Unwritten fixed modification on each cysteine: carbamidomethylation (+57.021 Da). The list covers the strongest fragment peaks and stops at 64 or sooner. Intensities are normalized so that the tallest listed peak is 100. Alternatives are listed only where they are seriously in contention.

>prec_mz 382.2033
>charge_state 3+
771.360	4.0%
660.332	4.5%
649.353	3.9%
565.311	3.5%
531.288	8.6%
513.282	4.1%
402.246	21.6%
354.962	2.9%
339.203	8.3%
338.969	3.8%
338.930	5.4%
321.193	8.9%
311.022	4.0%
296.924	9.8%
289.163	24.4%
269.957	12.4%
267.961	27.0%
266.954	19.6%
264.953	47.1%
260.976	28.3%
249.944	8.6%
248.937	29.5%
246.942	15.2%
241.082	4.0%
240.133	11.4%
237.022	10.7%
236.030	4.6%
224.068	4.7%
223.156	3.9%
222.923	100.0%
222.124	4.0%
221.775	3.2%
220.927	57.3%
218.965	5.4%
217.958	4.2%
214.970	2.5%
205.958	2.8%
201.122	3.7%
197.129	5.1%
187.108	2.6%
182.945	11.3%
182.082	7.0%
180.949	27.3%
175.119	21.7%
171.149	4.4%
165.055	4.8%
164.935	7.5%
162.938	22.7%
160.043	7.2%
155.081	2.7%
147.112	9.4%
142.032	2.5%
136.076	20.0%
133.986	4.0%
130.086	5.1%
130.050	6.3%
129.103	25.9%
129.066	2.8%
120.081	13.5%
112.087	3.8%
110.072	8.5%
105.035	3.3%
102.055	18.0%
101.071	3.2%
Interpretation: QKVEEELNR
Estimated probability: 99%
Chemical formula: C47H81N15O18
Monoisotopic mass: 1143.5884 Da
Precursor error: -0.3 ppm
Share of listed intensity explained: 19%
Backbone bonds with an ion: 5 of 8
Species: Homo sapiens
Residues the ladder does not order: Q1-E4
Peak annotations: 101.071 a1+ | 102.055 E immonium | 112.087 R-NH3 immonium | 120.081 b2-H2O++ | 175.119 y1+ | 240.133 b2-NH3+ | 289.163 y2+ | 339.203 b3-NH3+ | 402.246 y3+ | 513.282 y4-H2O+ | 531.288 y4+ | 660.332 y5+ | 771.360 y6-H2O+

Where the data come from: Peptides were generated by digestion with trypsin. MS used: Orbitrap Fusion. Processing: isotope clusters collapsed and converted to charge 1; other peaks left as measured.